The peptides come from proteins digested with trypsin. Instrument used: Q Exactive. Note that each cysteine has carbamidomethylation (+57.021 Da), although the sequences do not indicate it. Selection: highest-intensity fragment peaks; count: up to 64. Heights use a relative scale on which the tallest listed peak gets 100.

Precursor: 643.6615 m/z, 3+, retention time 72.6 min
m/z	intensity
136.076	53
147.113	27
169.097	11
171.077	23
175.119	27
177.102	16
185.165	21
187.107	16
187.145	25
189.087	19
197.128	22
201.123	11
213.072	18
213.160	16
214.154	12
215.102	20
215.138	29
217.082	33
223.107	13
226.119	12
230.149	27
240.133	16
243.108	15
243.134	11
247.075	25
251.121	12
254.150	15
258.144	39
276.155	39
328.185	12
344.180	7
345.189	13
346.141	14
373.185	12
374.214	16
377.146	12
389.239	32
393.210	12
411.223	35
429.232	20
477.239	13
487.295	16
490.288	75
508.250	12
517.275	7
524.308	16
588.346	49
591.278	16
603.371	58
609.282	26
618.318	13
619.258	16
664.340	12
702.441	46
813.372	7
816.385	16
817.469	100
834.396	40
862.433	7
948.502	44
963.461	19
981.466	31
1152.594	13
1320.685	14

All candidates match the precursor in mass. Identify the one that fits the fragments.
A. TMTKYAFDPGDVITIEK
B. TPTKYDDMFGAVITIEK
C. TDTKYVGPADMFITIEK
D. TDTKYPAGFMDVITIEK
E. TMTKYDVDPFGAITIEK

D (TDTKYPAGFMDVITIEK). For the b and y ions, the match counts are 7 for A, 6 for B, 9 for C, 14 for D and 5 for E.

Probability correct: 99%
Peak identities: 817.47 is y7; 490.29 is y4; 603.37 is y5; 136.08 is imm. Y; 702.44 is y6; 948.50 is y8; 834.40 is b8; 258.14 is y2-H2O; 276.16 is y2; 217.08 is b2; 389.24 is y3; 981.47 is b9; 215.14 is internal IT; 147.11 is y1; 230.15 is internal TK; 609.28 is b5; 187.15 is internal IT-CO; 247.08 is internal MD; 197.13 is internal IT-H2O; 185.17 is internal VI-CO; 429.23 is internal DVIT; 215.10 is b4-NH3^2; 189.09 is a2; 963.46 is b9-H2O; 591.28 is b5-H2O; 816.39 is b8-H2O; 619.26 is internal PAGFMD; 213.16 is internal VI; 1320.69 is y12; 346.14 is internal MDV; 1152.59 is y10; 226.12 is internal PAG; 373.19 is internal PAGF; 393.21 is internal TKY; 328.19 is internal DVI; 169.10 is internal PA; 243.13 is internal IE; 344.18 is internal TIE